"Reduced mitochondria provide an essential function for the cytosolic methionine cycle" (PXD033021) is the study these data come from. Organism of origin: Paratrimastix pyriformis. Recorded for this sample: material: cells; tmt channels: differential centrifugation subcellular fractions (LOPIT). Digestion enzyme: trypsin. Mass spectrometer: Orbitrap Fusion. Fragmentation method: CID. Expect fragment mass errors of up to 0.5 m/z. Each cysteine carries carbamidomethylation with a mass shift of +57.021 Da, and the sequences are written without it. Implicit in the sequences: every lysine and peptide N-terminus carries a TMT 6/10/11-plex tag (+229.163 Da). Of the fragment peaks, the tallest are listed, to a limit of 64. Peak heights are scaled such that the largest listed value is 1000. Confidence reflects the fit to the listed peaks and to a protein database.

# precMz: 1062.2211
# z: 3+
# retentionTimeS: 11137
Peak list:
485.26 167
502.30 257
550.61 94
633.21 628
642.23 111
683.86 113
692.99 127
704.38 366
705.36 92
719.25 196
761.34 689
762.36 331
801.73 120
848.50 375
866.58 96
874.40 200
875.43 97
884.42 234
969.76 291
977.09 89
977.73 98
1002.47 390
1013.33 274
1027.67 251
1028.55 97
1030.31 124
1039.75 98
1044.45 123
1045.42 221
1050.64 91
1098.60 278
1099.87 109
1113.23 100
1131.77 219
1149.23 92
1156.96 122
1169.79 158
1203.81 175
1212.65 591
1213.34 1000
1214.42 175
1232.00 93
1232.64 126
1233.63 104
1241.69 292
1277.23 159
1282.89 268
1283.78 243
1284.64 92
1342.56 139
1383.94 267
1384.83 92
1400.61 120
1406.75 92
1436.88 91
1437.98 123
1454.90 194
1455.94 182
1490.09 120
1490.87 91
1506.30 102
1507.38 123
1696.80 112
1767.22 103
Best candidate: AALEQQVEALTAQLADATEQLGAMQQAR 99%
Theoretical neutral mass: 3183.6397 Da
Mass error: +0.6 ppm
Explained intensity: 62%
Cleavages seen: 16 of 27
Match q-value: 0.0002
Source protein: Uncharacterized protein (PAPYR_5296, A0ABQ8UHS0)
Organism: Paratrimastix pyriformis
Neutral mass: 3183.641 Da
Explained peaks:
485.26  b3 or y4-NH3
502.30  y4
633.21  y5
704.38  y6
705.36  y6 iso1
761.34  y7
762.36  y7 iso1
848.50  b14^2
874.40  y8
875.43  y8 iso1
884.42  b15^2
969.76  b7
977.09  b17^2
1002.47  y9
1027.67  b18^2
1044.45  y20^2
1098.60  b8
1131.77  y10
1149.23  y22-H2O^2
1169.79  b9
1203.81  b21-H2O^2
1212.65  b21^2
1232.64  y11
1233.63  y11 iso1
1282.89  b10
1283.78  b10 iso1
1342.56  b24^2
1383.94  b11
1384.83  b11 iso1
1400.61  y13-H2O
1436.88  b12-H2O
1454.90  b12
1455.94  b12 iso1